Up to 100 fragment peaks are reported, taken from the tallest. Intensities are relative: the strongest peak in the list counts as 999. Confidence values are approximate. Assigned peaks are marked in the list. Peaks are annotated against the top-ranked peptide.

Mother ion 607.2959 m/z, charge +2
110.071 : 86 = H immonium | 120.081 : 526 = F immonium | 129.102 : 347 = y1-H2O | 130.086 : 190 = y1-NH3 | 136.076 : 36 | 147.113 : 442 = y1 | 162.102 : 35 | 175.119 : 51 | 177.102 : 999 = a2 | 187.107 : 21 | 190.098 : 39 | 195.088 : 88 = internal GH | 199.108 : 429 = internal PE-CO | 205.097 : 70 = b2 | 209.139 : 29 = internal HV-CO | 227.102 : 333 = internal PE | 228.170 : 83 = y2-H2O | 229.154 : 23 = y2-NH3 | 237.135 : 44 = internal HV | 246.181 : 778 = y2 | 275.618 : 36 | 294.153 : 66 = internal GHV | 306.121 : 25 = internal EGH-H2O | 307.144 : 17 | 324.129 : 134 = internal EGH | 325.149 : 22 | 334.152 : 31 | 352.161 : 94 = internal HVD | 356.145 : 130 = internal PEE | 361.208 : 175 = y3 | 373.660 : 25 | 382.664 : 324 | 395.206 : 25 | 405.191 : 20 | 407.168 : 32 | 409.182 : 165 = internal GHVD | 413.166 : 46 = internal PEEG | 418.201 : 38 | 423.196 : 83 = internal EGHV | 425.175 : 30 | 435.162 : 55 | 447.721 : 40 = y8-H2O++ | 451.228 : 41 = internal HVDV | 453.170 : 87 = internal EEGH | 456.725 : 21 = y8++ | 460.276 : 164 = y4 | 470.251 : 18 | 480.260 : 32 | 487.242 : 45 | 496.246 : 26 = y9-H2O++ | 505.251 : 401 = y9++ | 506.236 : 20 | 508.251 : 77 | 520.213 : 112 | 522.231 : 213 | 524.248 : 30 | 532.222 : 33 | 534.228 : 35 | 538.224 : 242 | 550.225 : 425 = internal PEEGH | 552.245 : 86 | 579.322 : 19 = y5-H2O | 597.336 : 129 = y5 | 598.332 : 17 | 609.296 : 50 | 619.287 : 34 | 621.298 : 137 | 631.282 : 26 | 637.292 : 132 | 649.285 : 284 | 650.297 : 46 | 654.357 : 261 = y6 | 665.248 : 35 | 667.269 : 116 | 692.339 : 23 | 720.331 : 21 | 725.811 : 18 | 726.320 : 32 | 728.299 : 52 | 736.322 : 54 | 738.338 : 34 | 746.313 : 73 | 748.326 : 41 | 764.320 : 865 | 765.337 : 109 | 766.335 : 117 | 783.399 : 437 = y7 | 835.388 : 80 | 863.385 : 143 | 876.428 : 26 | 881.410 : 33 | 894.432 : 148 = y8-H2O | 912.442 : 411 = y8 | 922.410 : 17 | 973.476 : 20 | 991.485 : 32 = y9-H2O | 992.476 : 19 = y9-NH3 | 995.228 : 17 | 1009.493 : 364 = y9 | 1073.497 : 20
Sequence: GFPEEGHVDVK (prob. 0.99)
PTMs: none; Molecular formula: C54H80N14O18; Calculated mass: 1212.5775 Da; Share of listed intensity explained: 65%; Precursor neutral mass: 1212.577 Da

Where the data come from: Recorded for this sample: run type: standard. The experiment used HCD for fragmentation. Origin: chemical peptide synthesis.